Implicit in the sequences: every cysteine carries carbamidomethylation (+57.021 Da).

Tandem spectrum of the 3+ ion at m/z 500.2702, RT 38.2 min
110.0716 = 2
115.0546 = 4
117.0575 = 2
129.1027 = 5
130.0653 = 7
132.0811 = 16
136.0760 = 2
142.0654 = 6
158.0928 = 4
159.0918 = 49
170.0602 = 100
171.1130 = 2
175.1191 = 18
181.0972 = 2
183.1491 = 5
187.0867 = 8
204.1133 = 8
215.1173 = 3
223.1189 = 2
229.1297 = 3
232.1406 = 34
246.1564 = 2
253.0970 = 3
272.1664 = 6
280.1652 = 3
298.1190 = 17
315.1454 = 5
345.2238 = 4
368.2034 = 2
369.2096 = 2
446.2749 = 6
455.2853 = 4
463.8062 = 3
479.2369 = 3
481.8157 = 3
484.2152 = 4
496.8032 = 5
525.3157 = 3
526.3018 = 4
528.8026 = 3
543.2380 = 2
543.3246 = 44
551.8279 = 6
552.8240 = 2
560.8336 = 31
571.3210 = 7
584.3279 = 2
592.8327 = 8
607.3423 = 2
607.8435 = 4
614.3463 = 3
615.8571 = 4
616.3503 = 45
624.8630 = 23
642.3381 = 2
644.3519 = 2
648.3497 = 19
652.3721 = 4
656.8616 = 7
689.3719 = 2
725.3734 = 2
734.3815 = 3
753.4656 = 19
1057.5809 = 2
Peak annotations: y1 at 175.1191, y2 at 246.1564, y3 at 345.2238, y4 at 446.2749, y5 at 543.3246, y5++ at 272.1664, y7 at 753.4656, y8++ at 455.2853, y9++ at 528.8026, y10++ at 592.8327, y11++ at 656.8616, b2 at 315.1454, y1-NH3 at 158.0928, y2-NH3 at 229.1297, y5-H2O at 525.3157, y5-NH3 at 526.3018, y9-CH4SO++ at 496.8032, y10-CH4SO++ at 560.8336, y11-CH4SO++ at 624.8630, y11-NH3++ at 648.3497, b2-NH3 at 298.1190, Imm-W at 159.0918
Peptide: WQQM[+15.9949]RPIPTVAR (99%)
PTMs: oxidation on M4
Cleavages seen: 10 of 11
Residues whose order the peaks leave open: P6-I7

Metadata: The sample originates from Homo sapiens. Proteins were subjected to digestion with trypsin. Fragmentation used: HCD.